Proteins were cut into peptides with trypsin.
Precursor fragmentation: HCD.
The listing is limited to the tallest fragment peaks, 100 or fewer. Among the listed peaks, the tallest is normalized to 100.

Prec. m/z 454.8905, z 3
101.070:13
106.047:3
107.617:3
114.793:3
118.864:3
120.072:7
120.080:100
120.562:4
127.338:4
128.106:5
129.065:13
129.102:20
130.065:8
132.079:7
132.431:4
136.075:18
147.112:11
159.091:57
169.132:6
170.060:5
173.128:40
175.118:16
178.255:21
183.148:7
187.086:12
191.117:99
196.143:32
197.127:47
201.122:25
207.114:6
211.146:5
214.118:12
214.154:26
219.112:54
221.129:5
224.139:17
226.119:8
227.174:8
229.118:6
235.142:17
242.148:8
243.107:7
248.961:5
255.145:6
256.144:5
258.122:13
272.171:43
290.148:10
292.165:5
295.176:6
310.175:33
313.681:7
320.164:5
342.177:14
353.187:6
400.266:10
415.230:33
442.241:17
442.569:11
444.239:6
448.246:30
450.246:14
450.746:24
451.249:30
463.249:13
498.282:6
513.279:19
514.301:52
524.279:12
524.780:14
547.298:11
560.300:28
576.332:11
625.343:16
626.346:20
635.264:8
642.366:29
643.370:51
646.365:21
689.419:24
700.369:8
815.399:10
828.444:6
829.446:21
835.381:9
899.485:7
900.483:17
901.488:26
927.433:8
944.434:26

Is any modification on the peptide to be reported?
No reportable modification.

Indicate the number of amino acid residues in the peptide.
11 residues long.

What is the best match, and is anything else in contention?
AFTVEDKFDYK, very high

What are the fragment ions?
120.080: immonium F, 129.102: y1-18, 136.075: immonium Y, 147.112: y1, 191.117: a2, 219.112: b2, 292.165: a3, 310.175: y2, 320.164: b3, 342.177: y5-17^2, 700.369: y5, 815.399: y6, 944.434: y7

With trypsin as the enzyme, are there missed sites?
The peptide has 1, after K7.

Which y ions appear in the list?
y1, y2, y5, y6 and y7.

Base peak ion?
The signal at m/z 120.080 is annotated immonium F: the immonium ion of phenylalanine.